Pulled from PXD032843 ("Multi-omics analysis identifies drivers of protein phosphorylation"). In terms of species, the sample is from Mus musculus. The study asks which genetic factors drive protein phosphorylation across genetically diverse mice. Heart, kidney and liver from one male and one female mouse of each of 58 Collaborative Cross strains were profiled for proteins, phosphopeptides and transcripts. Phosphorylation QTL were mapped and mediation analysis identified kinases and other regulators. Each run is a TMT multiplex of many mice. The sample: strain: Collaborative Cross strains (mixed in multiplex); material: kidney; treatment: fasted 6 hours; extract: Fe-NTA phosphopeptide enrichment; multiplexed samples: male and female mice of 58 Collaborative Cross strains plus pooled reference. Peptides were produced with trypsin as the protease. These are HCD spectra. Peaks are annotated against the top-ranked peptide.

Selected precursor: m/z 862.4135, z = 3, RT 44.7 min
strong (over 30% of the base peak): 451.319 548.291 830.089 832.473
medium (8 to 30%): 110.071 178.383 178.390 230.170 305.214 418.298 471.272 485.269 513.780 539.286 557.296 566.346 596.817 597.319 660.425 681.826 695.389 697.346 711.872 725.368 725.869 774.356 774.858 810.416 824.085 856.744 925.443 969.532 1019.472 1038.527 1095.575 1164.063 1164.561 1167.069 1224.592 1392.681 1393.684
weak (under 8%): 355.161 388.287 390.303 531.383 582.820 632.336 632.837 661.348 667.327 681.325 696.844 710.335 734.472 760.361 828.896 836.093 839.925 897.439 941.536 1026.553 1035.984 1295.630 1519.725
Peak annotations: 110.071 is imm(H); 305.214 is cleaved tag; 355.161 is int(PAGE); 390.303 is a1; 418.298 is b1; 451.319 is y1; 485.269 is b6²⁺; 513.780 is b7²⁺; 531.383 is b2; 548.291 is b8-H3PO4²⁺; 566.346 is y2; 596.817 is b9-H3PO4²⁺; 597.319 is b9-H3PO4²⁺ iso1; 632.336 is b10-H3PO4²⁺; 660.425 is b3; 681.325 is b10²⁺; 681.826 is b10²⁺ iso1; 695.389 is y3; 696.844 is y10²⁺; 697.346 is y10²⁺ iso1; 725.368 is b12-H3PO4²⁺; 725.869 is b12-H3PO4²⁺ iso1; 774.356 is b12²⁺; 774.858 is b12²⁺ iso1; 810.416 is y4; 832.473 is b5; 856.744 is precursor-NH3³⁺; 925.443 is y5; 941.536 is a6; 969.532 is b6; 1026.553 is b7; 1038.527 is y6; 1095.575 is b8-H3PO4; 1224.592 is y8; 1295.630 is y9; 1392.681 is y10; 1393.684 is y10 iso1
Interpretation: [TMTpro]-ILEGDHGS[Phospho]PAGEIDDEDK[TMTpro] (prob. 0.99)
Molecular formula: C94[13C]14H172N23[15N]4O43P
Monoisotopic mass: 2584.2191 Da
Source protein: Pericentriolar material 1 protein (Pcm1, Q9R0L6)
Protein positions: 1722-1739
Taxon: Mus musculus
Measured neutral mass: 2584.219 Da
Order not shown by the fragments: G4-D5, G11-E12